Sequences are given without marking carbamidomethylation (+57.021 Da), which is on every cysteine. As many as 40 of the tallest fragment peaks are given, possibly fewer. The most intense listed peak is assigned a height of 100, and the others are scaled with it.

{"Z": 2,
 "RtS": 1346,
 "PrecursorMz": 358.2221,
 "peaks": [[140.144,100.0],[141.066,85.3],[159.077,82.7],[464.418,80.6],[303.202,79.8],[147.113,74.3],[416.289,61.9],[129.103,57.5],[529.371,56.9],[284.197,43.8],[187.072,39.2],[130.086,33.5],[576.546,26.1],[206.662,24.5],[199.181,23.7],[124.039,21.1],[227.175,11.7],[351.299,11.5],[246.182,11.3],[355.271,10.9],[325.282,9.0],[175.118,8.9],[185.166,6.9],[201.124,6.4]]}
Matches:
#1 GEIIGVK	98%
Modified residues: none; Matched intensity: 60%; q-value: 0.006; Neutral mass: 714.430 Da; Order not fixed by the main ion series: G1-E2
Peaks accounted for:
| m/z | ion |
|---|---|
| 159.077 | a2 |
| 303.202 | y3 |
| 147.113 | y1 |
| 416.289 | y4 |
| 129.103 | y1-H2O |
| 529.371 | y5 |
| 284.197 | IIG internal |
| 187.072 | b2 |
| 130.086 | y1-NH3 |
| 199.181 | II-CO internal |
| 227.175 | II internal |
| 246.182 | y2 |

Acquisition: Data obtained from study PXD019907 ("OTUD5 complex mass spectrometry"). Sample source (organism): Homo sapiens. Recorded for this sample: strain: Hep3B; material: nuclear extract; genotype: stable Flag-OTUD5 overexpression; treatment: bait: Flag-OTUD5; medium: DMEM with 10% FBS; extract: anti-Flag M2 immunoprecipitation. Digestion: trypsin. Note that the data were acquired on Q Exactive HF with HCD fragmentation.